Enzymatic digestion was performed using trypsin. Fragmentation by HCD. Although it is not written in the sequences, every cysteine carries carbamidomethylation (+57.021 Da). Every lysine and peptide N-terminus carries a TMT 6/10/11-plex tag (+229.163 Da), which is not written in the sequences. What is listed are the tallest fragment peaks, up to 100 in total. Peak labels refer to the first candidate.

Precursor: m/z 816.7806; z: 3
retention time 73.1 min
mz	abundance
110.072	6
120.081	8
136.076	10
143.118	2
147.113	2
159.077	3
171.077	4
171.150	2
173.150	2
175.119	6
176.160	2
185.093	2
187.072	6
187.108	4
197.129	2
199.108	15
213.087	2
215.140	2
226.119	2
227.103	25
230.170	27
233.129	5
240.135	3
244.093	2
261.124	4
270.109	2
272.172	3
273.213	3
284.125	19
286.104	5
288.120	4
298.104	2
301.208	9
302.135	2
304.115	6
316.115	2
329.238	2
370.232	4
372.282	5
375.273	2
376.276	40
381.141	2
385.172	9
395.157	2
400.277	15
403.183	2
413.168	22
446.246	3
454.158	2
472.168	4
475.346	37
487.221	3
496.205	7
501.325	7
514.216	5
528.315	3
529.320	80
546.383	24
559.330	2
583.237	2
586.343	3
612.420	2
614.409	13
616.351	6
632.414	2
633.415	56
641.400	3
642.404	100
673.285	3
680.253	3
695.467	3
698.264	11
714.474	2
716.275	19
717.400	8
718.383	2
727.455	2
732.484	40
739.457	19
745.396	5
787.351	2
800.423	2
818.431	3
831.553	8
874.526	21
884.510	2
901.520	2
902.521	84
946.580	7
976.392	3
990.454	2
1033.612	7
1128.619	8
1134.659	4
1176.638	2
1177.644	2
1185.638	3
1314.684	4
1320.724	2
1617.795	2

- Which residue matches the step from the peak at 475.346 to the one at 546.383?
  The separation is 71.037, consistent with alanine (A) at residue mass 71.037.

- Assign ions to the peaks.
  y1 +K (376.28) | y2 +V (475.35) | y3 +A (546.38) | y4 +S (633.42) | y5 +V (732.48) | y6 +V (831.55) | y7 +D (946.58) | y8 +S (1033.61) | y9 +T (1134.66) | y11 +GE (1320.72) | b1 +A (301.21) | b2 +V (400.28) | b3 +E (529.32) | b4 +I (642.40) | b5 +P (739.46) | b6 +Y (902.52) | b8 +PE (1128.62) | b9 +G (1185.64) | b10 +E (1314.68) | b13 +TSD (1617.80) | y5-H2O (714.47) | b6-H2O (884.51) | a1 (273.21) | a2 (372.28) | a3 (501.33) | a4 (614.41) | a6 (874.53) | internal SA (159.08) | internal EG (187.07) | internal VS (187.11) | internal PE-CO (199.11) | internal PE (227.10) | internal PY-CO (233.13) | internal PY (261.12) | internal GET-H2O (270.11) | internal PEG (284.13) | internal TSD-H2O (286.10) | internal GET (288.12) | internal EGE-H2O (298.10) | internal SDV (302.14) | internal TSD (304.12) | internal EGE (316.12) | internal TSDV (403.18) | internal PEGE (413.17) | internal PYPE (487.22) | internal PEGET (514.22) | internal PYPEGE (673.29) | immonium Y (136.08) | intact tag (230.17)

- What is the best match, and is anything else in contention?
  AVEIPYPEGETSDVVSAVK
Certainty: 99%

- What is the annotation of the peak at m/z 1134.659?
  At m/z 1134.659 the ion is y9, which denotes the last 9 residues (TSDVVSAVK), charge 1+.

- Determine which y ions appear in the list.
  y1, y2, y3, y4, y5, y6, y7, y8, y9 and y11.